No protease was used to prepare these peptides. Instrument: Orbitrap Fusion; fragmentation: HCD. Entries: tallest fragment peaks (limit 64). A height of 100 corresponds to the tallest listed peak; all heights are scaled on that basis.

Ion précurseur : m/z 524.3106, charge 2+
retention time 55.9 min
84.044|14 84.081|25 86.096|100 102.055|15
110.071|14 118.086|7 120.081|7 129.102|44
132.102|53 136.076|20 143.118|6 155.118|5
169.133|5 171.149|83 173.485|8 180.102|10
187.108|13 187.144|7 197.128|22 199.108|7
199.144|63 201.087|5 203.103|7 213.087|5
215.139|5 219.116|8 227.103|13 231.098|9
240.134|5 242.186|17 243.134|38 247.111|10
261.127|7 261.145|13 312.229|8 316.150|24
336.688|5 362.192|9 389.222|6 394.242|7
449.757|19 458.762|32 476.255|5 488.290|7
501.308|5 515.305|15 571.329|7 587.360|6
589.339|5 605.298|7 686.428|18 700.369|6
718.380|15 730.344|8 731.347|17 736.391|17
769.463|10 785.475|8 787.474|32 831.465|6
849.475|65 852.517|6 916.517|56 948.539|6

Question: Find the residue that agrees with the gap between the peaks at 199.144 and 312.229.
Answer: Observed difference: 113.085. Matching residue: leucine or isoleucine (L/I). Residue mass: 113.084.

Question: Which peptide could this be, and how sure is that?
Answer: VVLKM[Oxidation]VTEI
Match confidence: 99%

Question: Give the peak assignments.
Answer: {"immonium L/I": 86.096, "a2": 171.149, "y7": 849.475, "b2": 199.144, "b8": 916.517, "y1": 132.102, "y2-H2O": 243.134, "b8(2+)": 458.762, "b7": 787.474, "immonium K-NH3": 84.081, "b8-H2O(2+)": 449.757, "b6": 686.428, "internal-LK": 242.186, "y6": 736.391, "parent-H2O(2+)": 515.305, "immonium E": 102.055, "y6-H2O": 718.380, "immonium E-H2O": 84.044, "y2": 261.145, "internal-M[Oxidation]V": 247.111, "b7-H2O": 769.463, "y3": 362.192, "internal-TE": 231.098, "b3": 312.229, "internal-M[Oxidation]V-CO": 219.116, "y7-CH4SO": 785.475, "internal-VLKM[Oxidation]": 488.290, "internal-TE-CO": 203.103, "b7(2+)": 394.242, "b5": 587.360, "b8-CH4SO": 852.517, "y7-H2O": 831.465, "internal-LKM[Oxidation]": 389.222, "y8": 948.539, "internal-TE-H2O": 213.087, "internal-KM[Oxidation]VT": 476.255}

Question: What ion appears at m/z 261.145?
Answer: What appears at m/z 261.145 is y2, namely the last 2 residues (EI), charge 1+.